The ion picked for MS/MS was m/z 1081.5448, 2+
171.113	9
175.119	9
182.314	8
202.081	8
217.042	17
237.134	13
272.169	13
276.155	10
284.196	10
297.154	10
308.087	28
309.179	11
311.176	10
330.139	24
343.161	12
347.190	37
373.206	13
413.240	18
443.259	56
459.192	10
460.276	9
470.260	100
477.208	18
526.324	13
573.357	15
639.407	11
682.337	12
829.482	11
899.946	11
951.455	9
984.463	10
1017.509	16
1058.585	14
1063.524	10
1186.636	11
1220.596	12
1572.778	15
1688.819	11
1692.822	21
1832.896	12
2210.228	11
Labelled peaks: 276.155 (y2 +EK); 373.206 (y3 +P); 470.260 (y4 +P); 682.337 (y6 +PD); 1688.819 (y15); 1692.822 (b16); 343.161 (b4-H2O)
Possible sequences:
1) ASTTISFEESSIVKPDPPEK	fairly high, 90%
Modifications: none
Elemental formula: C95H152N22O35
Calculated mass: 2161.0790 Da
Bond coverage: 5 of 19
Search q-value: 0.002
Protein match: Ciliary neurotrophic factor receptor (cntfr, A4JYQ0)
Organism: Danio rerio
Observed mass: 2161.075 Da
Order taken from the database: A1-I5, S6-K14, P15-D16, E19-K20

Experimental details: Species of origin: Danio rerio. The sample: material: whole brain homogenate. The protein sample was treated with trypsin for digestion. MS instrument: Q Exactive.